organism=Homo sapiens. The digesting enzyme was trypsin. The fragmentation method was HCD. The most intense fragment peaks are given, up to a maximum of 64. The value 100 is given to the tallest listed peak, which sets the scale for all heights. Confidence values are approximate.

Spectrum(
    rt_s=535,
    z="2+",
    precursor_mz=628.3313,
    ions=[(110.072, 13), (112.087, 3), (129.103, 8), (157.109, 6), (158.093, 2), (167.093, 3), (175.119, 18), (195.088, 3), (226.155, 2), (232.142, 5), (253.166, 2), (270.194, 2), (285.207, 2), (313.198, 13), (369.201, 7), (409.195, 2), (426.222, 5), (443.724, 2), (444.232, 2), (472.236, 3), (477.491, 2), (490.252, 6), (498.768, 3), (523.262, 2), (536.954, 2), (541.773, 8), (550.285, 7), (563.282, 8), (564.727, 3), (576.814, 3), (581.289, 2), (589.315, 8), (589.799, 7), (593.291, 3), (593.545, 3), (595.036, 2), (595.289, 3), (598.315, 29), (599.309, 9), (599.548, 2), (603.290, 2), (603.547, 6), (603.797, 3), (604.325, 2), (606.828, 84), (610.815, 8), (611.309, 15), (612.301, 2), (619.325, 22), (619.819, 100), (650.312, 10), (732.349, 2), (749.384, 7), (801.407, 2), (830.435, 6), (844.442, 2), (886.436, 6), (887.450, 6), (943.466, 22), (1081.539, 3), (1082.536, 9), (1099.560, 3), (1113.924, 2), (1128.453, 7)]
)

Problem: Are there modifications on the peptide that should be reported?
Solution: Yes, the peptide is modified: carbamylation on the N-terminus.

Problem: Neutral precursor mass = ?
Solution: By the relation M = (m/z − 1.00728) × 2, M is 1254.648 Da.

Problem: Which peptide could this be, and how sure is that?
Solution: {"[Carbamyl]-LRGHVSHGHGR": "99%"}

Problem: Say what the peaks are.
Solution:
* 175.119 = y1
* 232.142 = y2
* 369.201 = y3
* 426.222 = y4
* 563.282 = y5
* 650.312 = y6
* 749.384 = y7
* 886.436 = y8
* 443.724 = y8^2+
* 943.466 = y9
* 472.236 = y9^2+
* 1099.560 = y10
* 550.285 = y10^2+
* 313.198 = b2
* 830.435 = b7
* 887.450 = b8
* 444.232 = b8^2+
* 1081.539 = b10
* 157.109 = y1-H2O
* 158.093 = y1-NH3
* 409.195 = y4-NH3
* 732.349 = y7-NH3
* 1082.536 = y10-NH3
* 541.773 = y10-NH3^2+
* 490.252 = b4-NH3
* 589.315 = b5-NH3
* 129.103 = a1
* 285.207 = a2
* 619.325 = precursor-H2O^2+
* 619.819 = precursor-NH3^2+
* 167.093 = internal GH-CO
* 195.088 = internal GH
* 110.072 = immonium H
* 112.087 = immonium R-NH3

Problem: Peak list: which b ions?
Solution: b2, b7, b8 and b10.